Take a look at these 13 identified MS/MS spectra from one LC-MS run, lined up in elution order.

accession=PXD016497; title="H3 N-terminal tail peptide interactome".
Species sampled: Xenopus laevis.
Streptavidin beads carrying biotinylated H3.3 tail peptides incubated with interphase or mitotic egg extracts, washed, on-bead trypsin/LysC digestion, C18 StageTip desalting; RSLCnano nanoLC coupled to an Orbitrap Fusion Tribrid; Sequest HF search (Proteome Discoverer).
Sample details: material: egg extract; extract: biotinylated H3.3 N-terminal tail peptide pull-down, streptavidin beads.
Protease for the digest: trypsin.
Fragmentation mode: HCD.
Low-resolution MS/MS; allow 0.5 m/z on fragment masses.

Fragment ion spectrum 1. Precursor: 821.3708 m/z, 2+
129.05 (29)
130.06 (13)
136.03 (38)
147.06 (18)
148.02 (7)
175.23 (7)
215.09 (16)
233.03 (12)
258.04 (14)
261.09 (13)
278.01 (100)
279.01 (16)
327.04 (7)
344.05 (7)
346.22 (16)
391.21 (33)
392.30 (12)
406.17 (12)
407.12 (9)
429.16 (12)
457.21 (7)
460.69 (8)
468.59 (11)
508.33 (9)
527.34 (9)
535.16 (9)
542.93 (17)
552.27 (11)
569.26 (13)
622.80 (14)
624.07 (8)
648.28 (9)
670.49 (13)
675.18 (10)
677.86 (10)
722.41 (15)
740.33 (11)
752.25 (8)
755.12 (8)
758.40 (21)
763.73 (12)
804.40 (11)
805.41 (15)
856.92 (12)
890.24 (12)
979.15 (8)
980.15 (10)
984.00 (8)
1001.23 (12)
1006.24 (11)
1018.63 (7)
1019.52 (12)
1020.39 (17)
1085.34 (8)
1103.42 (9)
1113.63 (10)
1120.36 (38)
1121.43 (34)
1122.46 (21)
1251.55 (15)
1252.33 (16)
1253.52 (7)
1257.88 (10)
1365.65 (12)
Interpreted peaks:
147.06 y1
406.17 y3
648.28 y6
890.24 y8
1019.52 y9
1120.36 y10
1251.55 y11
278.01 b2
391.21 b3
752.25 b6
129.05 y1-H2O
258.04 y2-NH3
1103.42 y10-NH3
261.09 b2-NH3
392.30 b3+i
Ranked matches:
1. YNLMTEQNNGAMQK - 0.99

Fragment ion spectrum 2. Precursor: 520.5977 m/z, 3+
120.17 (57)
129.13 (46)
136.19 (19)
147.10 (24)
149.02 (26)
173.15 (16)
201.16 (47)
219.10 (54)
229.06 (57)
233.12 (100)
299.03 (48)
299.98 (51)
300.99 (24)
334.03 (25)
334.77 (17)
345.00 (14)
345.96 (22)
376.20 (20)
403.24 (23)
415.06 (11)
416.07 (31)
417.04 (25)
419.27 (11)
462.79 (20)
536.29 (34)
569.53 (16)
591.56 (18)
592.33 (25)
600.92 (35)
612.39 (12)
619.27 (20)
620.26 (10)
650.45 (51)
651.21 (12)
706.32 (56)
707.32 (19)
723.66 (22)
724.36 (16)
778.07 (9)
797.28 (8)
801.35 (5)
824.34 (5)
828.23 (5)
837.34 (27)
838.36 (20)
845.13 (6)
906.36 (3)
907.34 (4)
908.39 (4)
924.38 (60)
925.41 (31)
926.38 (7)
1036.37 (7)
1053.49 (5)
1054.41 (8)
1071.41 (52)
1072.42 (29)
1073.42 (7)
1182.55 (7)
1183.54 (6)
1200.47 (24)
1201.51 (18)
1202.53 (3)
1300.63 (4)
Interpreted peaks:
147.10 y1
403.24 y3
619.27 y5
706.32 y6
837.34 y7
419.27 y7²⁺
924.38 y8
462.79 y8²⁺
1071.41 y9
536.29 y9²⁺
1200.47 y10
600.92 y10²⁺
650.45 y11²⁺
723.66 y12²⁺
129.13 y1-H2O
906.36 y8-H2O
907.34 y8-NH3
1053.49 y9-H2O
1054.41 y9-NH3
1182.55 y10-H2O
233.12 a2
120.17 F immonium
620.26 y5+i
925.41 y8+i
1072.42 y9+i
1183.54 y10-H2O+i
1201.51 y10+i
Ranked matches:
1. IFVEFSMSSEKQK - 0.99

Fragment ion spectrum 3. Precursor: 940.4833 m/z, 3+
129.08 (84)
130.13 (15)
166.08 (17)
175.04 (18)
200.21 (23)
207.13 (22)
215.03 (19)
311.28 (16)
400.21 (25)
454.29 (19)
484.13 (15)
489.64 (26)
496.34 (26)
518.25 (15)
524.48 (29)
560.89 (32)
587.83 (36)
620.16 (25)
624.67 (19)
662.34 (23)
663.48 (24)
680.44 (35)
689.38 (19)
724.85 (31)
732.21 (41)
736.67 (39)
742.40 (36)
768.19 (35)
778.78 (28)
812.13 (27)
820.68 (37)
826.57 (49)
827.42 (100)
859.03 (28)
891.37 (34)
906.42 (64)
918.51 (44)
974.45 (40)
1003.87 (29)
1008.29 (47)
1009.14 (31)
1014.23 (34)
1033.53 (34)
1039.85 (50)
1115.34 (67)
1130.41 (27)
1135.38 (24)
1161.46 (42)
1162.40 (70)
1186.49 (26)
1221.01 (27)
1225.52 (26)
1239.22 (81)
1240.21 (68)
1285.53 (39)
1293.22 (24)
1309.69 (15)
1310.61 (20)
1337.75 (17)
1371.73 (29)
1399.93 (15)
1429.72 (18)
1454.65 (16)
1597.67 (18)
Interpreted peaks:
175.04 y1
732.21 y6
1008.29 y8
1371.73 y11
1014.23 y17²⁺
1115.34 y19²⁺
454.29 b4
560.89 b10²⁺
624.67 b11²⁺
689.38 b12²⁺
724.85 b13²⁺
768.19 b14²⁺
820.68 b21³⁺
680.44 b12-H2O²⁺
1221.01 b21-H2O²⁺
906.42 b8 or b16²⁺
1009.14 y8+i
Ranked matches:
1. AIIRHSDLITKEASFEYLQNEGER - 0.99

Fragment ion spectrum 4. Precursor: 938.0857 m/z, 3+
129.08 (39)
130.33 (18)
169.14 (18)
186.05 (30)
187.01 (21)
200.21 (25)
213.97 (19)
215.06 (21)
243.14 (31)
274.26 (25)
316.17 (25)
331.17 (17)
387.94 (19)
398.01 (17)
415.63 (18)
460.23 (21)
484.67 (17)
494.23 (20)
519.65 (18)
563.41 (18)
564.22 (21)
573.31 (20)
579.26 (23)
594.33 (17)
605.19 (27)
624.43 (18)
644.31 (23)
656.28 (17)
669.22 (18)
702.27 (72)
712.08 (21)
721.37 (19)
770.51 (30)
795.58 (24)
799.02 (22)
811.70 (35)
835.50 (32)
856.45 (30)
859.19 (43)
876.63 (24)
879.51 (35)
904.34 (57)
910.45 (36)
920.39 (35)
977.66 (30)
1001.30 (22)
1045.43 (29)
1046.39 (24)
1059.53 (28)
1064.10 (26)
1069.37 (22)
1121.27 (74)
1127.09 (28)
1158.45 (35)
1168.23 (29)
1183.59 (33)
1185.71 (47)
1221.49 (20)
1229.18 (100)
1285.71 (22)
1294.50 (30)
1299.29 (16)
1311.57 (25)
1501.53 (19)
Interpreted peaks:
605.19 y6
702.27 y7
1045.43 y10
1158.45 y11
977.66 y18²⁺
1121.27 y21²⁺
1185.71 y22²⁺
1229.18 y23²⁺
1285.71 y24²⁺
129.08 b2
243.14 b3
859.19 b9
213.97 y2-H2O
215.06 a3 or y2-NH3
1046.39 y10+i
Ranked matches:
1. GANLSESEAEQDGDHNITELPQACAGR - 0.90

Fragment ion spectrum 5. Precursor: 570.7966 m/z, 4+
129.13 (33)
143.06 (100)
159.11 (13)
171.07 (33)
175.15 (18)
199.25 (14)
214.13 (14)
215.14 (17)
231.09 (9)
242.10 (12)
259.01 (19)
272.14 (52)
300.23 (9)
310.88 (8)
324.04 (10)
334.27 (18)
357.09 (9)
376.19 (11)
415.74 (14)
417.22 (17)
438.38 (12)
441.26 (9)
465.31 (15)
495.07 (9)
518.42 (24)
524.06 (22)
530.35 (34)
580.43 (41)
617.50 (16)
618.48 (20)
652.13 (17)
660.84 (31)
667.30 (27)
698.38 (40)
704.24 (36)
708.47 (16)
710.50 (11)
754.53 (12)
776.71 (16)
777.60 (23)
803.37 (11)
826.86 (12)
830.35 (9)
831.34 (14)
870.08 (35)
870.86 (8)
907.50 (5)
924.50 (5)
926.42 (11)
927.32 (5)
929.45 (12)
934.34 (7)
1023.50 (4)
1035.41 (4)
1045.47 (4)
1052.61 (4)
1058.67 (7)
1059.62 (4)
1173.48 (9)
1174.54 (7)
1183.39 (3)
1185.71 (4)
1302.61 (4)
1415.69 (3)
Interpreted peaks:
175.15 y1
417.22 y3
530.35 y4
667.30 y5
334.27 y5²⁺
830.35 y6
415.74 y6²⁺
929.45 y7
465.31 y7²⁺
1058.67 y8
1173.48 y9
1415.69 y11
708.47 y11²⁺
776.71 y12²⁺
518.42 y12³⁺
826.86 y13²⁺
870.08 y14²⁺
580.43 y14³⁺
926.42 y15²⁺
704.24 y17³⁺
171.07 b2
300.23 b3
215.14 b4²⁺
143.06 a2
272.14 a3
1059.62 y8+i
1174.54 y9+i
Ranked matches:
1. GLEEISVHNKDEVYHILER - 0.99

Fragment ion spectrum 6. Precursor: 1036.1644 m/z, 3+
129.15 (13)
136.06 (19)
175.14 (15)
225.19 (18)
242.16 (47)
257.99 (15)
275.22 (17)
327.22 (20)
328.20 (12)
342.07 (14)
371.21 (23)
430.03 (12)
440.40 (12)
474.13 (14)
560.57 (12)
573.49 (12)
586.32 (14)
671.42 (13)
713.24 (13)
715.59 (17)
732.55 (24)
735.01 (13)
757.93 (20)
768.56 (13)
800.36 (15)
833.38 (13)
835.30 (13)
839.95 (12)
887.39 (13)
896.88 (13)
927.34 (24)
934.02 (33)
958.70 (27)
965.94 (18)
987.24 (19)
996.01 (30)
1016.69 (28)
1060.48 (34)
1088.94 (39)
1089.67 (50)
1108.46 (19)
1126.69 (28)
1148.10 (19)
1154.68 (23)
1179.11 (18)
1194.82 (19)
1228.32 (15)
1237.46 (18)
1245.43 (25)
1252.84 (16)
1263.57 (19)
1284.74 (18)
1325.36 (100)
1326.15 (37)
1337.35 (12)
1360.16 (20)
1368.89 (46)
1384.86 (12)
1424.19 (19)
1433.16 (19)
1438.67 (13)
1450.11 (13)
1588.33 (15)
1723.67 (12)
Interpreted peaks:
474.13 y4
1060.48 y9
1088.94 y20²⁺
1154.68 y21²⁺
1325.36 y24²⁺
1368.89 y25²⁺
1433.16 y26²⁺
242.16 b2
371.21 b3
129.15 y1-H2O
1424.19 y26-H2O²⁺
225.19 b2-NH3
732.55 b14-H2O²⁺
958.70 b18-H2O²⁺
136.06 Y immonium
Ranked matches:
1. LQESPEDMPAGQTPHTTILYGHNDLVDK - 0.90

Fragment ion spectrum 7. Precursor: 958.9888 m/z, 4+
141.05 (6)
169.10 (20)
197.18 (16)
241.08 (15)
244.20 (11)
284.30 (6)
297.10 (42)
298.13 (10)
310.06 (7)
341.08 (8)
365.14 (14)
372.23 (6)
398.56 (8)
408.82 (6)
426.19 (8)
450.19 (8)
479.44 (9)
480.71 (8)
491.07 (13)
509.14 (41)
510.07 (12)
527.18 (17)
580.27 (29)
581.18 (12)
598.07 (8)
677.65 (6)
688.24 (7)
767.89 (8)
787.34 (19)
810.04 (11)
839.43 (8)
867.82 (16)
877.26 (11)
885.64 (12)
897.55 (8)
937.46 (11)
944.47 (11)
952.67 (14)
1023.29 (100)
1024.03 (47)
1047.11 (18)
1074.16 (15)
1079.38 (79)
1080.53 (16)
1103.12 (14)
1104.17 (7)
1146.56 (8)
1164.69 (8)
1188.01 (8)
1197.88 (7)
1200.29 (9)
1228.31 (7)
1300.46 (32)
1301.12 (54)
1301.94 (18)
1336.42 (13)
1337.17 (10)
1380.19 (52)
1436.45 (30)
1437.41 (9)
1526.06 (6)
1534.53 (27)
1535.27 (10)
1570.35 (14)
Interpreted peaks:
839.43 y9
1146.56 y23²⁺
1301.12 y26²⁺
867.82 y26³⁺
1336.42 y27²⁺
1380.19 y28²⁺
1436.45 y29²⁺
1534.53 y31²⁺
1023.29 y31³⁺
1047.11 y32³⁺
1079.38 y33³⁺
1103.12 y34³⁺
169.10 b2
297.10 b3
426.19 b4
527.18 b5
598.07 b6
937.46 y10-NH3
509.14 b5-H2O
580.27 b6-H2O
944.47 b10-H2O
141.05 a2
510.07 b5-H2O+i
581.18 b6-H2O+i
Ranked matches:
1. (pyro)-QGQETAPAPVLSAPVLNKPKKPLGSGNTDDSFAGGSEGK - 0.90

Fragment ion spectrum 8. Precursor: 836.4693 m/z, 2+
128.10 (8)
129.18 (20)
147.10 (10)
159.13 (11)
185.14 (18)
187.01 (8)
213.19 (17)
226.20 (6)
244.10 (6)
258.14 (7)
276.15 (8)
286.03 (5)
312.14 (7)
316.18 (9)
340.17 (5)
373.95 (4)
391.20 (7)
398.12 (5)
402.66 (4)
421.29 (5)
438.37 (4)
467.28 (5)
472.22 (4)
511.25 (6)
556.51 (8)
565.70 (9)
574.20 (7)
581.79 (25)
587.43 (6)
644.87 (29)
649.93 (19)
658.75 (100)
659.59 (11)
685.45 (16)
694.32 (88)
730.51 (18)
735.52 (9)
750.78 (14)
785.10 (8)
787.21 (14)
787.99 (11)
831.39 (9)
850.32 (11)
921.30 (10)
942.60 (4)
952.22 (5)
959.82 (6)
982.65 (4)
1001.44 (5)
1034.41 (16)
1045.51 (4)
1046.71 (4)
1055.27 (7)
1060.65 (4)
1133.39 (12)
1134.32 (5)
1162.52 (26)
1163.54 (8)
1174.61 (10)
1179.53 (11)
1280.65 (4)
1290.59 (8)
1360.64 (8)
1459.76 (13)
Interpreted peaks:
147.10 y1
276.15 y2
391.20 y3
831.39 y7
1060.65 y9
1174.61 y10
1360.64 y11
1459.76 y12
730.51 y12²⁺
787.21 y13²⁺
213.19 b2
312.14 b3
421.29 b7²⁺
129.18 y1-H2O
258.14 y2-H2O
942.60 y8-NH3
185.14 a2
685.45 a6
159.13 W immonium
Ranked matches:
1. VIVWNTKDVILDEK - 0.99

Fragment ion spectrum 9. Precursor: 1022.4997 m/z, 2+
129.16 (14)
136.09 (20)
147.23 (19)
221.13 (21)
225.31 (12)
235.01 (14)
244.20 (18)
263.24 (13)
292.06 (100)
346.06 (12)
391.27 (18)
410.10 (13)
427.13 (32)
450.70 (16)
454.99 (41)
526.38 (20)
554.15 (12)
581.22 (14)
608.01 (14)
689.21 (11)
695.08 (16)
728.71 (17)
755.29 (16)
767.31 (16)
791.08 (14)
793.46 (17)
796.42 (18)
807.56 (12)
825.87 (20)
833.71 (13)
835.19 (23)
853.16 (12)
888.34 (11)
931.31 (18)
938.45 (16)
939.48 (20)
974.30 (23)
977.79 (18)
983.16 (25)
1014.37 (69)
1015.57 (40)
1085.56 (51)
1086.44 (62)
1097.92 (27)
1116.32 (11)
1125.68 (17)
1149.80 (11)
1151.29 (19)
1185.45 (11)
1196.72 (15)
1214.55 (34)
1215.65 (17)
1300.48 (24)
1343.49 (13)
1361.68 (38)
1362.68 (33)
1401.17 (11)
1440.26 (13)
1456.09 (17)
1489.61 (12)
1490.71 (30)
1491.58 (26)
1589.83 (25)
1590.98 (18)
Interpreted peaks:
147.23 y1
1014.37 y9
1085.56 y10
1214.55 y11
608.01 y11²⁺
1361.68 y12
1490.71 y13
1589.83 y14
221.13 b2
292.06 b3
454.99 b4
554.15 b5
129.16 y1-H2O
427.13 a4
526.38 a5
931.31 a8
136.09 Y immonium
1015.57 y9+i
1215.65 y11+i
1362.68 y12+i
1491.58 y13+i
1590.98 y14+i
Ranked matches:
1. GYAYVEFEAPEEAEKALK - 0.99

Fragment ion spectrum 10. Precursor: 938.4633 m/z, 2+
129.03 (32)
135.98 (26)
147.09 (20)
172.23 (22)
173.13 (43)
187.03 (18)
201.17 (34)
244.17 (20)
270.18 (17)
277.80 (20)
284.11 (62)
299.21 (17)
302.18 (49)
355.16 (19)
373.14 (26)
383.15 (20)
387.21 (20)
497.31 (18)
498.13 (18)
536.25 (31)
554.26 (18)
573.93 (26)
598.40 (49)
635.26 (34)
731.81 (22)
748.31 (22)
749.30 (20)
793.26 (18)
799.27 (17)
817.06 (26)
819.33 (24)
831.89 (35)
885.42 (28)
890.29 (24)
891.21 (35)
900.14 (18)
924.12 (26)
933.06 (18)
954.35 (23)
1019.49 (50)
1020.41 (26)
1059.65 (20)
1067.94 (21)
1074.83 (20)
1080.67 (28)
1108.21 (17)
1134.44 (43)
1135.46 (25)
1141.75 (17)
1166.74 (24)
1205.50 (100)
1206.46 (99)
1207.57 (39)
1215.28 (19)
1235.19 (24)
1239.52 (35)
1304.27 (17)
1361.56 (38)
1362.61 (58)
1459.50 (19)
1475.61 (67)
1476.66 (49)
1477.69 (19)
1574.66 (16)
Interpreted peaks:
536.25 y4
635.26 y5
748.31 y6
819.33 y7
890.29 y8
1019.49 y9
1134.44 y10
1205.50 y11
1361.56 y13
1475.61 y14
1574.66 y15
201.17 b2
302.18 b3
284.11 b3-H2O
383.15 b4-H2O
497.31 b5-H2O
498.13 b5-NH3
554.26 b6-H2O
173.13 a2
373.14 a4
1020.41 y9+i
1135.46 y10+i
1476.66 y14+i
Ranked matches:
1. SLTVNGVADEAALVEECR - 0.99

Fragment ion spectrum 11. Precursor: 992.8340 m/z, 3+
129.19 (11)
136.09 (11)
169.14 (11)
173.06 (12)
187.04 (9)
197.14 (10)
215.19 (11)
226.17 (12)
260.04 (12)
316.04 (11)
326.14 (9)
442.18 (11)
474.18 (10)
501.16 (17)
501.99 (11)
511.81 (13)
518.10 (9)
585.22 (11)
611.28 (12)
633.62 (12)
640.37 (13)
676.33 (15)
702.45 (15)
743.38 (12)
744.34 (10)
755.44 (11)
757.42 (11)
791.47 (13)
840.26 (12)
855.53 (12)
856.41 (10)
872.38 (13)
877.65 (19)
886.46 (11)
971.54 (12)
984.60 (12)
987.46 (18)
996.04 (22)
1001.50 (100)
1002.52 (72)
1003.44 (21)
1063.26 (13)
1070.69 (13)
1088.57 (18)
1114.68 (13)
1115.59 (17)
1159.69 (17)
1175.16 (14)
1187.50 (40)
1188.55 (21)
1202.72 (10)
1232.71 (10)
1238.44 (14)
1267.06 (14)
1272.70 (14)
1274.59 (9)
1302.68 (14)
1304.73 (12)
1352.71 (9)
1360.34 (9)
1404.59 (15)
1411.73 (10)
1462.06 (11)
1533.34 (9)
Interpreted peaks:
260.04 y2
474.18 y4
676.33 y6
791.47 y7
1001.50 y9
1114.68 y10
1272.70 y12
136.09 b2²⁺
640.37 b5
755.44 b6
987.46 b8
1088.57 b9
1187.50 b10
702.45 b12²⁺
872.38 b16-H2O²⁺
1274.59 a11
1302.68 b11 or b24²⁺
1002.52 y9+i
1188.55 b10+i
Ranked matches:
1. LRLEQDMTTVDTGDEGTIPLDMATLLK - 0.99

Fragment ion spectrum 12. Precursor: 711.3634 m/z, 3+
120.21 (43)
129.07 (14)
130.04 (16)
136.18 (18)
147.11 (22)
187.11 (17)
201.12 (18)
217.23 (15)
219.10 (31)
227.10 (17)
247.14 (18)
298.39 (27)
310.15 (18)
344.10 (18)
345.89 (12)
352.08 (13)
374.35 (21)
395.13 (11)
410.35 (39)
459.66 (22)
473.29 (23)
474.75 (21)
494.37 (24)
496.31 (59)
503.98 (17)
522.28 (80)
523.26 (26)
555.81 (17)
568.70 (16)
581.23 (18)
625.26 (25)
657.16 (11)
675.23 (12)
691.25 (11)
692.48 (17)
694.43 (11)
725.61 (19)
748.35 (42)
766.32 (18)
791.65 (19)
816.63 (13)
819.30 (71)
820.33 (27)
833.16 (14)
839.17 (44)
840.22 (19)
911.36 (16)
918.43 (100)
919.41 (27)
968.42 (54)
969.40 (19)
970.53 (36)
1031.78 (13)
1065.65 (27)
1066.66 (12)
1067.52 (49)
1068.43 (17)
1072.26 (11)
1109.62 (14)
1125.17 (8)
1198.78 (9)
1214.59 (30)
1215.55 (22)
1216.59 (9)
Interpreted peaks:
147.11 y1
496.31 y4
625.26 y5
968.42 y8
1067.52 y9
1214.59 y10
657.16 y11²⁺
352.08 b3
522.28 b5
310.15 b6²⁺
748.35 b7
410.35 b8²⁺
918.43 b9
459.66 b9²⁺
1065.65 b10
129.07 y1-H2O
130.04 y1-NH3
819.30 b15²⁺ or b8
523.26 b5+i
919.41 b9+i
969.40 y8+i
1066.66 b10+i
1068.43 y9+i
1215.55 y10+i
Ranked matches:
1. THLGIPEAVFVEDVEAFMK - 0.99

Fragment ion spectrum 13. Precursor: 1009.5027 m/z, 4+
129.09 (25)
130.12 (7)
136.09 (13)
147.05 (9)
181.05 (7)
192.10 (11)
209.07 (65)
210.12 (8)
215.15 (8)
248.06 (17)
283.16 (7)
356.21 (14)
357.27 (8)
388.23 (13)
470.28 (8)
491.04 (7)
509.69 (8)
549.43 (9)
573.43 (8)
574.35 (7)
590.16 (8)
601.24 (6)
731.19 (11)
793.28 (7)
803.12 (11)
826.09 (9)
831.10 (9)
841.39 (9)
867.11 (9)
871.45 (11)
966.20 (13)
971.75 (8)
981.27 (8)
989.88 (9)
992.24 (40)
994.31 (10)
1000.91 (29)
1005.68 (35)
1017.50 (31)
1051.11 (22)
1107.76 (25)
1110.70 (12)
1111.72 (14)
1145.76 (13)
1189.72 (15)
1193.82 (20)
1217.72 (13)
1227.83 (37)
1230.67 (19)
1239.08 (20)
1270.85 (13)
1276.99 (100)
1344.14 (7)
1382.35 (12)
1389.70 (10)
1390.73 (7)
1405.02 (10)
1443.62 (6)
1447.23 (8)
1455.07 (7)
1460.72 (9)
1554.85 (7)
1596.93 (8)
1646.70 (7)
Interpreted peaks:
147.05 y1
248.06 y2
549.43 y5
1017.50 y9
573.43 y10²⁺
1389.70 y12
1460.72 y13
731.19 y13²⁺
209.07 b2
356.21 b3
470.28 b4
601.24 b5
1239.08 b22²⁺
826.09 b22³⁺
129.09 y1-H2O
1443.62 y13-NH3
831.10 y15²⁺ or y22³⁺
1000.91 b18²⁺ or b27-H2O³⁺
1145.76 y10 or y31³⁺
1390.73 y12+i
Ranked matches:
1. AHFNMDESGLLTLDRVEAVFETVADEKPELESTLTK - 0.90